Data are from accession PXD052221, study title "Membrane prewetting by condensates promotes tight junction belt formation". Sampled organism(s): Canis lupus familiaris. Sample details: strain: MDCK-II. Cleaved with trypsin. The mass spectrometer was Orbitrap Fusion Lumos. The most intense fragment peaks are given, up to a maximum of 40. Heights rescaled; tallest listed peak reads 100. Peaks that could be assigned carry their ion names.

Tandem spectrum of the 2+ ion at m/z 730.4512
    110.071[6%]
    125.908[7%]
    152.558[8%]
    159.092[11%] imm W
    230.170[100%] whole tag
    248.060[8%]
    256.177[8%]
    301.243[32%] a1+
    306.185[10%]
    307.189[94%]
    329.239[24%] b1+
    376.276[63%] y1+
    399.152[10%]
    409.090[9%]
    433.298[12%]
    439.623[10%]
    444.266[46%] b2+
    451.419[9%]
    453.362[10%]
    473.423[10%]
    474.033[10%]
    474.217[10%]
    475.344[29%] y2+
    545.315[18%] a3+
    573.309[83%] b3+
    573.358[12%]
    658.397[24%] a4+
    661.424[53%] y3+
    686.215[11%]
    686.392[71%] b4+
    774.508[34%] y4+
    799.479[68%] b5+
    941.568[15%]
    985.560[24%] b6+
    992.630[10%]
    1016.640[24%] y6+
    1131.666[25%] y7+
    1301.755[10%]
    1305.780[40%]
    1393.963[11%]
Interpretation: (+229.16)-VDEIIWVK(+229.16) (confidence 0.99)
Modifications: a TMT 6/10/11-plex tag on the N-terminus and a TMT 6/10/11-plex tag on K8
Mass error: +1.8 ppm
Explained intensity: 68%
Cleavages seen: 7 of 7
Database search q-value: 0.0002
Protein: mRNA m(6)A methyltransferase (METTL3, A0A8C0RD13)
Residues: 452-459
Organism: Canis lupus